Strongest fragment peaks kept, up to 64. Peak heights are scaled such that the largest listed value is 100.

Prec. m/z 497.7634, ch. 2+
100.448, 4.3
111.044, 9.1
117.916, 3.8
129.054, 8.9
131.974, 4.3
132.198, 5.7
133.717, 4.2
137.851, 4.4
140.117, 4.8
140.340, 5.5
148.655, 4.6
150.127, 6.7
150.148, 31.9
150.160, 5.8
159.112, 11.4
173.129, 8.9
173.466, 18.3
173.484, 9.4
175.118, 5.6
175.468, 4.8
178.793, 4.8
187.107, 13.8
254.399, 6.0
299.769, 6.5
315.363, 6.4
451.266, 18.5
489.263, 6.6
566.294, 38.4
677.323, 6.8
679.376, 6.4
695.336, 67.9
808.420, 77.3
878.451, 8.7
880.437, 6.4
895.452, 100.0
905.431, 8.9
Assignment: VSLEDLYR, probability 0.99
PTMs: none
Formula: C44H71N11O15
Precursor error: -0.9 ppm
Explained intensity: 62%
Bonds covered: 6 of 7
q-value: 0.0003
Precursor neutral mass: 993.512 Da
Order not fixed by the main ion series: L6-Y7
Ion assignments: 159.11 -> a2; 175.12 -> y1; 187.11 -> b2; 451.27 -> y3; 566.29 -> y4; 677.32 -> y5-H2O; 695.34 -> y5; 808.42 -> y6; 895.45 -> y7

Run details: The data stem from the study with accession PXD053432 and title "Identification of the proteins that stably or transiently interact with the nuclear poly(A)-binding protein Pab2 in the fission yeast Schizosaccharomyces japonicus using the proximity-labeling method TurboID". This one is from Schizosaccharomyces japonicus. The sample: material: vegetative cells; genotype: Pab2-TurboID fusion; treatment: bait: Pab2-TurboID proximity labeling; extract: streptavidin enrichment of biotinylated proteins. Protein cleavage by trypsin. MS/MS on Orbitrap Fusion, fragmentation by HCD.